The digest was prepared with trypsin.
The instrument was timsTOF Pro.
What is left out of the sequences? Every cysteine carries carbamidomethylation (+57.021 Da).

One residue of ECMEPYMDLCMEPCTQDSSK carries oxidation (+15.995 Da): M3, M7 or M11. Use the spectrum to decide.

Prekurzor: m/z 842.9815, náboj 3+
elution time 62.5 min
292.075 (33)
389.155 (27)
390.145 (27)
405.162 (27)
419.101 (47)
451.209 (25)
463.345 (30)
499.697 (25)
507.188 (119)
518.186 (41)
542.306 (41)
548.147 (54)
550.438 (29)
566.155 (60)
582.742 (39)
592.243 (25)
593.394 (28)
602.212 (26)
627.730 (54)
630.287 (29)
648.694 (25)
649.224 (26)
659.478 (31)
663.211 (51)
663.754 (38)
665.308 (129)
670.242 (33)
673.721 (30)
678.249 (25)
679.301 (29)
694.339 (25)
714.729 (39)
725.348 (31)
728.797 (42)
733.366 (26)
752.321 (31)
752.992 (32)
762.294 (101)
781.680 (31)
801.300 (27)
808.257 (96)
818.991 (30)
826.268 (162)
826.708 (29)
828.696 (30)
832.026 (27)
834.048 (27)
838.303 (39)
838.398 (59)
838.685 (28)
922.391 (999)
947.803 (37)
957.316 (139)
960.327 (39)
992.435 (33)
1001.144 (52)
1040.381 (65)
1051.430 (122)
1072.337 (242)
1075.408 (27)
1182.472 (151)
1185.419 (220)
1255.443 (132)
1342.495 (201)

The peptide is ECM(ox)EPYMDLCMEPCTQDSSK; the site is M3. The evidence from b4 at 566.155, b5 at 663.211 and b6 at 826.268 fits M3 and not M7. Fits M3, not M11: b8 at 1072.337, b9 at 1185.419 and y11 at 1342.495.

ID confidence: 99%
What each peak is:
- CM internal, 292.075
- CTQ internal, 390.145
- LCM internal, 405.162
- b3-18, 419.101
- PYMD internal, 507.188
- b4-18, 548.147
- b4, 566.155
- y10-18^2, 582.742
- b5, 663.211
- y6, 665.308
- b6-18, 808.257
- b6, 826.268
- y8, 922.391
- b7, 957.316
- y9, 1051.430
- b8, 1072.337
- y10, 1182.472
- b9, 1185.419
- y11, 1342.495